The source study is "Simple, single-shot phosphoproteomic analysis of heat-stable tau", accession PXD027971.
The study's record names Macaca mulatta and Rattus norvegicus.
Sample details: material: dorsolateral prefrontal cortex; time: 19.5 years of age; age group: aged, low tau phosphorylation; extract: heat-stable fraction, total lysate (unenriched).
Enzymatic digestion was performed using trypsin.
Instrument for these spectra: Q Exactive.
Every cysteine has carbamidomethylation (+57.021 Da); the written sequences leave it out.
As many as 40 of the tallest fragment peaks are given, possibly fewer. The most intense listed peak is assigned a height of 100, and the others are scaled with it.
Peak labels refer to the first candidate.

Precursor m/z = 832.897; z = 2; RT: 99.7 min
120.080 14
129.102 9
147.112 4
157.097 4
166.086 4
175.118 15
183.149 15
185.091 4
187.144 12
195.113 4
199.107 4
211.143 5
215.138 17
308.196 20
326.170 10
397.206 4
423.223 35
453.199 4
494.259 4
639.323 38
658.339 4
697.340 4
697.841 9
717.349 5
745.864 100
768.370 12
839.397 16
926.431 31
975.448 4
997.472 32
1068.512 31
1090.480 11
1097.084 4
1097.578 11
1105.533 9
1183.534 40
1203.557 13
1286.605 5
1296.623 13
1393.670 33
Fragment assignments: 175.12 y1; 639.32 y5; 768.37 y6; 839.40 y7; 926.43 y8; 997.47 y9; 1068.51 y10; 1183.53 y11; 1296.62 y12; 1393.67 y13; 697.34 y13++; 745.86 y14++; 157.10 int SP-CO; 183.15 int PI-CO; 185.09 int SP; 195.11 int PP; 211.14 int PI; 308.20 int PPI; 326.17 int PID; 397.21 int PIDA; 423.22 int PPID; 494.26 int PPIDA; 120.08 F immonium
Ranking:
  SSPPIDAASAEPYGFR | 99%
Modifications: none | Explained intensity: 79% | Cleavages seen: 11 of 15 | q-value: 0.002 | Order taken from the database: P12-F15